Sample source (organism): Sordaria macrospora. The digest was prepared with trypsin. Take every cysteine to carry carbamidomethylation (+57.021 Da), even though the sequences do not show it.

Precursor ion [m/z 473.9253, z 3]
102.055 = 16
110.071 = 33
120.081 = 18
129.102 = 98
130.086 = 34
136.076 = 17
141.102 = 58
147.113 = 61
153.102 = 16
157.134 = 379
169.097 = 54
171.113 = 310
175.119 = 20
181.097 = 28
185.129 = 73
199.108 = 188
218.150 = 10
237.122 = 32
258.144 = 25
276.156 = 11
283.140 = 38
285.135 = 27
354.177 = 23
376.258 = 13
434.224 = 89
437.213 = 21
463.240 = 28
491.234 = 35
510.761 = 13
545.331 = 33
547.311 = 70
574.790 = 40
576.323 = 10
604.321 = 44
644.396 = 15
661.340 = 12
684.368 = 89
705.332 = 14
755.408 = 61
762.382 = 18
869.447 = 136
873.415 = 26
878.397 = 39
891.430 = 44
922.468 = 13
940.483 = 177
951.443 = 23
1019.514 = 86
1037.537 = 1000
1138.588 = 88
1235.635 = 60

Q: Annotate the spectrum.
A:
102.055,E immonium
110.071,H immonium
129.102,y1-H2O+
130.086,y1-NH3+
141.102,int(PA-CO)
147.113,y1+
157.134,a2+
169.097,int(PA)
171.113,int(LG)
181.097,int(PT-H2O)
185.129,b2+
199.108,int(PT)
258.144,y2-H2O+
276.156,y2+
283.140,int(PAN)
354.177,int(PANA)
434.224,y4+
491.234,int(PANAH)
510.761,y10-NH3++
547.311,y5+
604.321,int(PANAHL)
684.368,y6+
755.408,y7+
869.447,y8+
922.468,y9-H2O+
940.483,y9+
1037.537,y10+
1138.588,y11+
1235.635,y12+

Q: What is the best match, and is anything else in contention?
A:
#1 AIPTPANAHLGTEK | 99%

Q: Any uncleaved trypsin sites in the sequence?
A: No site was missed.

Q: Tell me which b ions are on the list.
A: b2.

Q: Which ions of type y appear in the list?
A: y1, y2, y4, y5, y6, y7, y8, y9, y10, y11 and y12.

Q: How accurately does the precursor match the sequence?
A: The expected m/z is 473.9245, making the error +1.6 ppm.